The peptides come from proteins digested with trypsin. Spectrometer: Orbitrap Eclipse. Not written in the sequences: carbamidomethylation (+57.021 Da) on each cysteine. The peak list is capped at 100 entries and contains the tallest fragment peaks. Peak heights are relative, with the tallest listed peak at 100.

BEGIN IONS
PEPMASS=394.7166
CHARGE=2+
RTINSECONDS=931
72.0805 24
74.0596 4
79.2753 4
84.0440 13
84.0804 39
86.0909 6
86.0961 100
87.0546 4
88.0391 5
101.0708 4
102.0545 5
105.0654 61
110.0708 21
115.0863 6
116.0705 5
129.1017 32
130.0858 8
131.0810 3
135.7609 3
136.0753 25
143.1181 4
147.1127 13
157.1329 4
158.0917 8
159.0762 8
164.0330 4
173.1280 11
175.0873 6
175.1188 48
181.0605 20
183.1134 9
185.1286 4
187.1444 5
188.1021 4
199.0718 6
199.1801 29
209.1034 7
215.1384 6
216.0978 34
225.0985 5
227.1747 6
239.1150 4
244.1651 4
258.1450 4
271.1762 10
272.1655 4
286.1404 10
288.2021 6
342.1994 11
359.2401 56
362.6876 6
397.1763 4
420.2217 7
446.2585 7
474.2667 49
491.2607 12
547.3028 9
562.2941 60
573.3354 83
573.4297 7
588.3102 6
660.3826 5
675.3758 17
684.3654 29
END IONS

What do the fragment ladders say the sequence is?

Precursor m/z = 394.7166, charge = 2+, neutral mass = 787.419 Da.

y series, C-terminal end first, starting from the mass of water plus a proton (19.018):
y1 175.1188: +156.1010 = R
y2 288.2021: +113.0833 = L/I
y3 359.2401: +71.0380 = A
y4 474.2667: +115.0266 = D
y5 573.3354: +99.0687 = V
Last y ion to MH+: 215.09 = a gap, perhaps N + T, or Q + S

What the steps support is <215.09>VDALR; they leave the rest open. Leu and Ile weigh the same, so both are written L.

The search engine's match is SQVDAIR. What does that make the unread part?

215.09: SQ, 215.091 by calculation
Its calculated mass is 787.419 Da, and the precursor gives 787.419.

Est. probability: 99%
Ions assigned: [(72.0805, "immonium V"), (84.0440, "immonium Q-NH3"), (86.0961, "immonium L/I"), (88.0391, "immonium D"), (101.0708, "immonium Q"), (157.1329, "internal AI-CO"), (158.0917, "y1-NH3"), (175.1188, "y1"), (185.1286, "internal AI"), (188.1021, "a2"), (199.0718, "b2-NH3"), (216.0978, "b2"), (271.1762, "y2-NH3"), (286.1404, "internal VDA"), (288.2021, "y2"), (342.1994, "y6-H2O++"), (359.2401, "y3"), (474.2667, "y4"), (573.3354, "y5"), (684.3654, "y6-NH3")]
Likely also present: LLAASSAR (2+), giving b2 227.1747, y4 420.2217, y5 491.2607, y6 562.2941, y7 675.3758